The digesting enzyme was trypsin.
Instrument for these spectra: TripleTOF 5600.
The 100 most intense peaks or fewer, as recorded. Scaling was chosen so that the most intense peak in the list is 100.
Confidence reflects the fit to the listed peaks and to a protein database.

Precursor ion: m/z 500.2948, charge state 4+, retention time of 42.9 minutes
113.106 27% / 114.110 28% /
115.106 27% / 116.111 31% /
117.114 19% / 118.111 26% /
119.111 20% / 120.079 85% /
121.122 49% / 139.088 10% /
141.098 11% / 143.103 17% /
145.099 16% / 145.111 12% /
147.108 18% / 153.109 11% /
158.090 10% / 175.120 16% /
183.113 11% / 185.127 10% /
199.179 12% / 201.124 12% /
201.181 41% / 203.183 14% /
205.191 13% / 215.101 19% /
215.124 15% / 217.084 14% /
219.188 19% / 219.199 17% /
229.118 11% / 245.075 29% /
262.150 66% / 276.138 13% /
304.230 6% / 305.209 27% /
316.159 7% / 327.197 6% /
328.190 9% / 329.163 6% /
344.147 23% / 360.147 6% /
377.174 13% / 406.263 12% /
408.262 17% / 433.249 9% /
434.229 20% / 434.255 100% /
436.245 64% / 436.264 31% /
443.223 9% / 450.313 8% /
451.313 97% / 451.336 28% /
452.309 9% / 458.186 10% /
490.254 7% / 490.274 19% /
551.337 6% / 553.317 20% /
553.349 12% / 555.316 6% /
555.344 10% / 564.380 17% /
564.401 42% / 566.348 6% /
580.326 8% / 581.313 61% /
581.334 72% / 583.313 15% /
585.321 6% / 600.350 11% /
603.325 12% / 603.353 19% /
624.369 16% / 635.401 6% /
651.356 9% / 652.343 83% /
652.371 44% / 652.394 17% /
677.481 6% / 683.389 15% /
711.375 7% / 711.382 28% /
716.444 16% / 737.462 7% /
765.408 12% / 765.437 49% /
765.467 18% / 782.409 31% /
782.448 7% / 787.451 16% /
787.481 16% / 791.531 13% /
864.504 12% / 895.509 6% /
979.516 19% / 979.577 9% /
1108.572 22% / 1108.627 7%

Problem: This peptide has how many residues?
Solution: Its length is 12 residues.

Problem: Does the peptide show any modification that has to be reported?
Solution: Yep: an iTRAQ 8-plex tag on the N-terminus and an iTRAQ 8-plex tag on K12.

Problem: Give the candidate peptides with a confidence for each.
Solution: [iTRAQ8plex]-EFALVDEVNIIK[iTRAQ8plex] (very strong, 99%)

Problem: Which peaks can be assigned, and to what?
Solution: 451.313 is y1 +K[iTRAQ8plex] | 564.401 is y2 +I | 677.481 is y3 +I | 791.531 is y4 +N | 434.255 is b1 +[iTRAQ8plex]-E | 581.313 is b2 +F | 652.371 is b3 +A | 765.437 is b4 +L | 864.504 is b5 +V | 979.516 is b6 +D | 1108.572 is b7 +E | 406.263 is a1 | 553.317 is a2 | 624.369 is a3 | 327.197 is int. VNI | 458.186 is int. DEVN | 305.209 is intact tag | 113.106 is tag reporter | 114.110 is tag reporter | 115.106 is tag reporter | 116.111 is tag reporter | 117.114 is tag reporter | 118.111 is tag reporter | 119.111 is tag reporter | 121.122 is tag reporter
Probably co-isolated: [iTRAQ8plex]-MFQALIIDSR, charge 3, m/z 499.95; its peaks: 262.150 is y2 | 377.174 is y3 | 490.254 is y4 | 583.313 is b2 | 711.375 is b3 | 782.409 is b4